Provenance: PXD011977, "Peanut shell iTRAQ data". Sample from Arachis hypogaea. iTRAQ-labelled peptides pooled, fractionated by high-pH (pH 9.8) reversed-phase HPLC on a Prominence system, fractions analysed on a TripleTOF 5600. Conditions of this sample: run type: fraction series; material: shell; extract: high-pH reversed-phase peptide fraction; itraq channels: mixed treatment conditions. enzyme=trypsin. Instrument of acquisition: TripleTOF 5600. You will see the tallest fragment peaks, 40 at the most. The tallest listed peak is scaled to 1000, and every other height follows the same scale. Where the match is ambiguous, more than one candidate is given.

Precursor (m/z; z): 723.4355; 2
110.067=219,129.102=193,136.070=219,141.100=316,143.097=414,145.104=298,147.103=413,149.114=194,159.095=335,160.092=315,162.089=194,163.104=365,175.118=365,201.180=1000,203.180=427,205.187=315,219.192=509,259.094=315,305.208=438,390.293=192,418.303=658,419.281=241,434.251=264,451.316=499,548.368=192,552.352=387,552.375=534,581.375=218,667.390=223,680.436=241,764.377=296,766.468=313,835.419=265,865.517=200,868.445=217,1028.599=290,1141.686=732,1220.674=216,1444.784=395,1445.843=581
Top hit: (+304.21)-IYVVDTK(+304.21)
Assignment confidence: confident
Close rivals: none close
Modified residues: an iTRAQ 8-plex tag on the N-terminus and an iTRAQ 8-plex tag on K7
Theoretical neutral mass: 1444.8751 Da
Precursor mass error: -12.9 ppm
Share of listed intensity explained: 23%
Measured neutral mass: 1444.856 Da
Labelled peaks: 451.32 is y1 | 552.38 is y2 | 667.39 is y3 | 766.47 is y4 | 865.52 is y5 | 1028.60 is y6 | 418.30 is b1 | 581.38 is b2 | 680.44 is b3